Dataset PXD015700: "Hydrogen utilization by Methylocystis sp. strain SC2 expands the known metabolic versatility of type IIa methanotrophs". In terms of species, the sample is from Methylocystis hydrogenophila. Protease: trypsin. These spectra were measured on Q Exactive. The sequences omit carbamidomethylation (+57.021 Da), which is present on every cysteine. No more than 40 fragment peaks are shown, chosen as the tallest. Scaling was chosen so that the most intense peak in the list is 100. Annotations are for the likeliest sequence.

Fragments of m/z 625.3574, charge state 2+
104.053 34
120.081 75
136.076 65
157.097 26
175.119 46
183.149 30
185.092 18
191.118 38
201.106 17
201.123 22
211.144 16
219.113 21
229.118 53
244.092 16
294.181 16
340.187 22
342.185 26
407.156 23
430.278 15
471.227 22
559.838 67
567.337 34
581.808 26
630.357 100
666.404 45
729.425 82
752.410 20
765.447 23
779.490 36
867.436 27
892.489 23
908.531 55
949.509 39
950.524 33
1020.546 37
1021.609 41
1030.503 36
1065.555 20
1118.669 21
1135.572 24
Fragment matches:
m/z 175.119: y(1)
m/z 430.278: y(4)
m/z 567.337: y(5)
m/z 666.404: y(6)
m/z 779.490: y(7)
m/z 908.531: y(8)
m/z 1021.609: y(9)
m/z 1118.669: y(10)
m/z 559.838: y(10)²⁺
m/z 342.185: b(3)
m/z 471.227: b(4)
m/z 201.106: a(2)
m/z 340.187: PIE internal
m/z 104.053: immonium M
Top hit: MPIEIVHALAR
Est. probability: 99%
Not ruled out: none
Mods: none | Molecular formula: C56H96N16O14S | Precursor mass error: -0.8 ppm | Matched intensity: 35% | Source protein: Fumarate hydratase class II (fumC, A0ABX6ELF4) | Residues: 41-51 | Neutral mass: 1248.700 Da | Termini: one end was not made by the enzyme